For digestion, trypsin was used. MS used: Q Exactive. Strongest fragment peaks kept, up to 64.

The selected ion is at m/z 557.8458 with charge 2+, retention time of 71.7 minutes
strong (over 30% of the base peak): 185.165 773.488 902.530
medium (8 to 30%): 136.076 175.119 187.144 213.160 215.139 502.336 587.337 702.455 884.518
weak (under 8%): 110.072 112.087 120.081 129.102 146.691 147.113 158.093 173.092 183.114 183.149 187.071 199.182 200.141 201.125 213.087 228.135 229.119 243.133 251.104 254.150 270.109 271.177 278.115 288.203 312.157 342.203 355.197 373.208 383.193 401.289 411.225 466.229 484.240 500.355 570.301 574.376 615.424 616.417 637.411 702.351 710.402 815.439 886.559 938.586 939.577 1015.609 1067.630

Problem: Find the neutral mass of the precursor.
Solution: 1113.677 Da, calculated as (m/z − 1.00728) × 2.

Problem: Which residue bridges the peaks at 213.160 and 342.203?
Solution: Difference 129.043, in line with glutamate (E) (residue mass 129.043).

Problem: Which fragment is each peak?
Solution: y(8) = 902.53, a(2) = 185.17, y(7) = 773.49, b(2) = 213.16, y(6) = 702.46, y(1) = 175.12, internal LT-CO = 187.14, y(4) = 502.34, y(8)-H2O = 884.52, internal LT = 215.14, y(9) = 1015.61, y(5) = 615.42, internal IE = 243.13, b(3) = 342.20, y(3) = 401.29, y(2) = 288.20, internal SL = 201.13, y(1)-NH3 = 158.09, y(2)-NH3 = 271.18, internal ASLT = 373.21, internal SL-H2O = 183.11, imm R-NH3 = 112.09

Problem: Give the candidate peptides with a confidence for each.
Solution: VIEASLTLIR
P(correct): 99%